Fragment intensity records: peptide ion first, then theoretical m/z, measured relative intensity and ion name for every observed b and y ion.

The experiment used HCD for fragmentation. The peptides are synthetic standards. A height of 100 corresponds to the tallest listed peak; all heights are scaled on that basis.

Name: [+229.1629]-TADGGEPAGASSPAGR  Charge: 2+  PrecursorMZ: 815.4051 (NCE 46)
m/z 175.1190: 55 "y1"
m/z 232.1404: 13 "y2"
m/z 303.1775: 3 "y3"
m/z 331.2179: 54 "b1"
m/z 400.2303: 51 "y4"
m/z 402.2550: 29 "b2"
m/z 487.2623: 21 "y5"
m/z 517.2819: 87 "b3"
m/z 574.3034: 31 "b4"
m/z 631.3249: 39 "b5"
m/z 645.3315: 8 "y7"
m/z 702.3529: 16 "y8"
m/z 760.3675: 100 "b6"
m/z 773.3900: 7 "y9"
m/z 857.4202: 8 "b7"
m/z 870.4428: 69 "y10"
m/z 928.4573: 9 "b8"
m/z 985.4788: 10 "b9"
m/z 999.4854: 2 "y11"
m/z 1056.5159: 9 "b10"
m/z 1113.5283: 54 "y13"
m/z 1228.5553: 4 "y14"

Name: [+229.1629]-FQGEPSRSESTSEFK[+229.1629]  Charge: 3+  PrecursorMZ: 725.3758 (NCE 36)
m/z 376.2757: 38 "y1"
m/z 377.2386: 29 "b1"
m/z 505.2972: 22 "b2"
m/z 516.2772: 17 "b7²⁺"
m/z 523.3442: 43 "y2"
m/z 559.7932: 3 "b8²⁺"
m/z 562.3187: 12 "b3"
m/z 624.3145: 17 "b9²⁺"
m/z 650.3408: 4 "y9²⁺"
m/z 652.3867: 18 "y3"
m/z 667.8306: 4 "b10²⁺"
m/z 691.3613: 100 "b4"
m/z 718.3544: 4 "b11²⁺"
m/z 739.4188: 31 "y4"
m/z 742.3831: 81 "y11²⁺"
m/z 761.8704: 3 "b12²⁺"
m/z 788.4140: 3 "b5"
m/z 806.9044: 3 "y12²⁺"
m/z 826.3917: 24 "b13²⁺"
m/z 835.4152: 22 "y13²⁺"
m/z 840.4664: 19 "y5"
m/z 875.4460: 8 "b6"
m/z 899.4445: 28 "y14²⁺"
m/z 899.9259: 33 "b14²⁺"
m/z 927.4985: 29 "y6"
m/z 1031.5471: 2 "b7"
m/z 1056.5410: 9 "y7"
m/z 1143.5731: 19 "y8"
m/z 1247.6218: 3 "b9"
m/z 1483.7590: 1 "y11"
m/z 1651.7761: 2 "b13"

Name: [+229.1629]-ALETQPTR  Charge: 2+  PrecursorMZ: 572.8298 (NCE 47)
m/z 175.1190: 100 "y1"
m/z 301.2073: 66 "b1"
m/z 373.2194: 26 "y3"
m/z 414.2914: 48 "b2"
m/z 501.2780: 7 "y4"
m/z 543.3340: 90 "b3"
m/z 602.3256: 36 "y5"
m/z 644.3817: 43 "b4"
m/z 731.3682: 8 "y6"
m/z 772.4402: 22 "b5"
m/z 844.4523: 11 "y7"

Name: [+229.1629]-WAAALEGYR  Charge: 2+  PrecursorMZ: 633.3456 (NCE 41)
m/z 175.1190: 82 "y1"
m/z 338.1823: 7 "y2"
m/z 395.2037: 78 "y3"
m/z 416.2495: 46 "b1"
m/z 487.2866: 43 "b2"
m/z 524.2463: 8 "y4"
m/z 558.3237: 70 "b3"
m/z 629.3608: 100 "b4"
m/z 637.3304: 7 "y5"
m/z 708.3675: 10 "y6"
m/z 742.4449: 31 "b5"
m/z 779.4046: 17 "y7"
m/z 850.4418: 34 "y8"
m/z 871.4875: 14 "b6"
m/z 928.5090: 11 "b7"

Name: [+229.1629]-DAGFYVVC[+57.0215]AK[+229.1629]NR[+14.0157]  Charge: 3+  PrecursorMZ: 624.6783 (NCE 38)
m/z 189.1346: 100 "y1"
m/z 303.1775: 28 "y2"
m/z 345.1971: 53 "b1"
m/z 366.2399: 9 "y4²⁺"
m/z 416.2343: 19 "b2"
m/z 446.2552: 15 "y5²⁺"
m/z 473.2557: 21 "b3"
m/z 495.7894: 11 "y6²⁺"
m/z 545.3237: 10 "y7²⁺"
m/z 620.3242: 90 "b4"
m/z 626.8553: 12 "y8²⁺"
m/z 700.3895: 11 "y9²⁺"
m/z 728.9003: 19 "y10²⁺"
m/z 731.4725: 13 "y4"
m/z 764.4188: 42 "y11²⁺"
m/z 783.3875: 92 "b5"
m/z 785.4286: 11 "b10²⁺"
m/z 842.4501: 13 "b11²⁺"
m/z 882.4559: 53 "b6"
m/z 891.5032: 23 "y5"
m/z 981.5243: 8 "b7"
m/z 990.5716: 33 "y6"

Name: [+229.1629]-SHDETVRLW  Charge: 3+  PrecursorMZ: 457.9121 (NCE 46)
m/z 205.0972: 17 "y1"
m/z 227.6342: 58 "b2²⁺"
m/z 285.1477: 40 "b3²⁺"
m/z 317.2022: 100 "b1"
m/z 349.6690: 10 "b4²⁺"
m/z 454.2611: 39 "b2"
m/z 474.2823: 17 "y3"
m/z 569.2881: 32 "b3"
m/z 573.3508: 19 "y4"
m/z 674.3984: 22 "y5"
m/z 698.3307: 8 "b4"
m/z 803.4410: 10 "y6"
m/z 898.4468: 3 "b6"
m/z 918.4680: 6 "y7"

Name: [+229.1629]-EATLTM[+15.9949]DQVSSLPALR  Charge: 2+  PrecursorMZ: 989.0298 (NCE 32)
m/z 175.1190: 43 "y1"
m/z 288.2030: 5 "y2"
m/z 359.2128: 68 "b1"
m/z 430.2499: 45 "b2"
m/z 456.2929: 55 "y4"
m/z 531.2976: 57 "b3"
m/z 569.3770: 14 "y5"
m/z 644.3817: 51 "b4"
m/z 656.4090: 15 "y6"
m/z 743.4410: 28 "y7"
m/z 745.4293: 37 "b5"
m/z 842.5094: 14 "y8"
m/z 970.5680: 100 "y9"
m/z 1007.4917: 28 "b7"
m/z 1085.5950: 22 "y10"
m/z 1135.5503: 8 "b8"
m/z 1232.6304: 6 "y11"
m/z 1234.6187: 8 "b9"
m/z 1321.6508: 3 "b10"
m/z 1333.6780: 14 "y12"
m/z 1408.6827: 4 "b11"
m/z 1446.7621: 6 "y13"
m/z 1521.7668: 8 "b12"
m/z 1547.8098: 7 "y14"
m/z 1618.8469: 9 "y15"
m/z 1689.8567: 1 "b14"
m/z 1802.9407: 2 "b15"

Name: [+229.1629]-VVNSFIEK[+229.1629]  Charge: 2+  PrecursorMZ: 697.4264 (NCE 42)
m/z 329.2386: 100 "b1"
m/z 376.2757: 60 "y1"
m/z 428.3070: 37 "b2"
m/z 505.3183: 38 "y2"
m/z 542.3500: 27 "b3"
m/z 618.4024: 22 "y3"
m/z 629.3820: 28 "b4"
m/z 765.4708: 11 "y4"
m/z 776.4504: 24 "b5"
m/z 852.5028: 12 "y5"
m/z 889.5345: 13 "b6"
m/z 966.5458: 11 "y6"
m/z 1018.5771: 8 "b7"
m/z 1065.6141: 11 "y7"

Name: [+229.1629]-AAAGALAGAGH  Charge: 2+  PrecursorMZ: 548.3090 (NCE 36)
m/z 156.0768: 100 "y1"
m/z 213.0982: 64 "y2"
m/z 284.1353: 12 "y3"
m/z 301.2073: 10 "b1"
m/z 341.1568: 21 "y4"
m/z 372.2444: 11 "b2"
m/z 412.1939: 12 "y5"
m/z 443.2816: 12 "b3"
m/z 500.3030: 16 "b4"
m/z 571.3401: 60 "b5"
m/z 653.3365: 1 "y8"
m/z 684.4242: 42 "b6"
m/z 724.3737: 1 "y9"
m/z 755.4613: 24 "b7"
m/z 795.4108: 1 "y10"
m/z 812.4828: 31 "b8"
m/z 883.5199: 20 "b9"
m/z 940.5413: 22 "b10"

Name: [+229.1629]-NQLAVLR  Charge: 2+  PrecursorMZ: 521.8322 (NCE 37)
m/z 175.1190: 89 "y1"
m/z 288.2030: 6 "y2"
m/z 344.2131: 16 "b1"
m/z 387.2714: 4 "y3"
m/z 458.3085: 10 "y4"
m/z 472.2717: 38 "b2"
m/z 571.3926: 10 "y5"
m/z 585.3558: 36 "b3"
m/z 656.3929: 100 "b4"
m/z 699.4512: 14 "y6"
m/z 755.4613: 71 "b5"
m/z 868.5453: 23 "b6"

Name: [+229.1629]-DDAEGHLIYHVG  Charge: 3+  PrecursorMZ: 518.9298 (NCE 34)
m/z 175.1077: 9 "y2"
m/z 312.1666: 18 "y3"
m/z 345.1971: 9 "b1"
m/z 427.6957: 100 "b6²⁺"
m/z 460.2241: 18 "b2"
m/z 484.2378: 91 "b7²⁺"
m/z 531.2612: 18 "b3"
m/z 540.7798: 73 "b8²⁺"
m/z 622.3115: 36 "b9²⁺"
m/z 660.3038: 18 "b4"
m/z 690.8409: 9 "b10²⁺"
m/z 717.3253: 36 "b5"

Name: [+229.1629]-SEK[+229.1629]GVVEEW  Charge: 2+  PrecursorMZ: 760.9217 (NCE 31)
m/z 205.0972: 7 "y1"
m/z 317.2022: 4 "b1"
m/z 334.1397: 2 "y2"
m/z 430.7657: 5 "b4²⁺"
m/z 446.2448: 7 "b2"
m/z 480.2999: 41 "b5²⁺"
m/z 529.8342: 42 "b6²⁺"
m/z 594.3555: 76 "b7²⁺"
m/z 658.8768: 100 "b8²⁺"
m/z 803.5027: 4 "b3"
m/z 860.5242: 4 "b4"
m/z 959.5926: 9 "b5"
m/z 1058.6610: 6 "b6"
m/z 1075.5985: 4 "y7"
m/z 1187.7036: 6 "b7"
m/z 1204.6411: 3 "y8"
m/z 1316.7462: 3 "b8"

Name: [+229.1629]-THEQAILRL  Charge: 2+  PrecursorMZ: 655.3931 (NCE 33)
m/z 288.2030: 14 "y2"
m/z 331.2179: 51 "b1"
m/z 363.1926: 27 "b4²⁺"
m/z 398.7112: 100 "b5²⁺"
m/z 401.2871: 11 "y3"
m/z 455.2532: 49 "b6²⁺"
m/z 468.2768: 18 "b2"
m/z 490.2878: 17 "y8²⁺"
m/z 511.7953: 15 "b7²⁺"
m/z 514.3712: 7 "y4"
m/z 585.4083: 12 "y5"
m/z 589.8458: 98 "b8²⁺"
m/z 597.3194: 44 "b3"
m/z 713.4669: 48 "y6"
m/z 725.3780: 17 "b4"
m/z 796.4151: 30 "b5"
m/z 842.5094: 27 "y7"
m/z 909.4991: 27 "b6"
m/z 979.5684: 45 "y8"
m/z 1022.5832: 11 "b7"